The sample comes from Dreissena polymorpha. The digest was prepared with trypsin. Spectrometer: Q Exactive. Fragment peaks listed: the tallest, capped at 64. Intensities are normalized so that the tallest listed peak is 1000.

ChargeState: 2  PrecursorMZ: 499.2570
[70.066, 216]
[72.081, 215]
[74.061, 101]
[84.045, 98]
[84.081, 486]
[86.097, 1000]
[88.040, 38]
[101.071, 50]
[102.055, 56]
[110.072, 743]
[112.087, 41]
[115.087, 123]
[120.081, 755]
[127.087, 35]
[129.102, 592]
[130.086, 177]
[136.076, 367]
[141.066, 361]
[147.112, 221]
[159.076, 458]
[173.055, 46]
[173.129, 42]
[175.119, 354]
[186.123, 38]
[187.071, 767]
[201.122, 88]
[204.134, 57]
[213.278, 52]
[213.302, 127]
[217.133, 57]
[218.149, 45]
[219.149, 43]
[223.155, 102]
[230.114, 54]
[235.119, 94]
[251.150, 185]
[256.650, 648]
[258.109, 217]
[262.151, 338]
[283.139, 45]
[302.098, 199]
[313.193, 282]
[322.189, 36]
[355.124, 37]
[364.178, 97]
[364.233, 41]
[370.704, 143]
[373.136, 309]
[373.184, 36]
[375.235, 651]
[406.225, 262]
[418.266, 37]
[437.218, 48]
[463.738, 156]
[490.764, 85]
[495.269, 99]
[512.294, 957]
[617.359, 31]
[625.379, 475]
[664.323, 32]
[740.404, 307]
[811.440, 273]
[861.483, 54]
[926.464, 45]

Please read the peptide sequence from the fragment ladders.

With a charge of 2+, the precursor at m/z 499.2570 amounts to 996.499 Da as a neutral molecule.

The y ladder begins at 19.018 (water plus a proton) and is read from the C-terminus:
y1 175.119: +156.101 = R
y2 262.151: +87.032 = S
y3 375.235: +113.084 = L/I
y4 512.294: +137.059 = H
y5 625.379: +113.085 = L/I
y6 740.404: +115.025 = D
y7 811.440: +71.036 = A
y8 926.464: +115.024 = D
Whole peptide (MH+) minus the last y ion: 71.04 = A

b fragments, read from the N-terminus, starting with one proton (1.007):
b? 187.071: +186.064 = a gap, perhaps W, or A + D, or E + G
b? 258.109: +71.038 = A
b? 373.136: +115.027 = D

Match = ADADIHLSR, mass (calc.) = 996.499 Da. The steps do not tell L from I, so the letters chosen there are not shown by the ladders.

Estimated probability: 0.99
Peak annotations:
- 175.119: y1
- 262.151: y2
- 375.235: y3
- 512.294: y4
- 256.650: y4++
- 625.379: y5
- 313.193: y5++
- 740.404: y6
- 370.704: y6++
- 811.440: y7
- 406.225: y7++
- 926.464: y8
- 463.738: y8++
- 187.071: b2
- 258.109: b3
- 373.136: b4
- 495.269: y4-NH3
- 355.124: b4-H2O
- 159.076: a2
- 230.114: a3
- 173.129: int LS-CO
- 201.122: int LS
- 223.155: int IH-CO
- 251.150: int IH
- 302.098: int DAD
- 364.233: int IHL
- 437.218: int ADIH
- 86.097: Imm-L/I
- 88.040: Imm-D
- 110.072: Imm-H
- 112.087: Imm-R-NH3